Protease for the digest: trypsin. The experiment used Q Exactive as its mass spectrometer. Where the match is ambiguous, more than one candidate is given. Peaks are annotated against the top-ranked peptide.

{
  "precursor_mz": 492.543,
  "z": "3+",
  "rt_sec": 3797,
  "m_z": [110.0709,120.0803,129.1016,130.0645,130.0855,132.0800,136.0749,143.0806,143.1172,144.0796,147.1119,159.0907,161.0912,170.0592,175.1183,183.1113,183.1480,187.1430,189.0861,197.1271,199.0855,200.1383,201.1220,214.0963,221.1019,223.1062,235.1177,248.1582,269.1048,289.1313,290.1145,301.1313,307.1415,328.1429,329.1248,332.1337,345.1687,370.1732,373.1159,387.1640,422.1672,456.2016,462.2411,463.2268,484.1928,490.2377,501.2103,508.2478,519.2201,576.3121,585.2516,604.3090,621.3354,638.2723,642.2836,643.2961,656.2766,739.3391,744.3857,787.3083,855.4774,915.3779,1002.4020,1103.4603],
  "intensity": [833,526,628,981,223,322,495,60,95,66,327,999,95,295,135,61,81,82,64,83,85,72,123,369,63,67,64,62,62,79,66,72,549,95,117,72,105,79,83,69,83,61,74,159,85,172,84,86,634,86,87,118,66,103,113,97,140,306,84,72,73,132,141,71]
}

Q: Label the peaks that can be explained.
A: [(110.0709, "immonium H"), (129.1016, "y(1)-18"), (130.0855, "y(1)-17"), (147.1119, "y(1)"), (159.0907, "immonium W"), (289.1313, "y(2)-18"), (290.1145, "y(2)-17"), (307.1415, "y(2)"), (345.1687, "a(2)"), (373.1159, "internal PDC(+57.02)"), (422.1672, "y(3)"), (456.2016, "b(3)-18"), (501.2103, "y(4)-18"), (519.2201, "y(4)"), (638.2723, "y(5)-18"), (656.2766, "y(5)"), (787.3083, "y(6)"), (915.3779, "y(8)"), (1002.4020, "y(9)"), (1103.4603, "y(10)")]

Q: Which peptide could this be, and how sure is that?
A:
1. WWTSGAMHPDC(+57.02)K	0.99

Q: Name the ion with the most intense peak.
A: The peak at m/z 159.0907 is the ion immonium W, which here means the immonium ion of tryptophan.

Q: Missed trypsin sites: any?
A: There are none.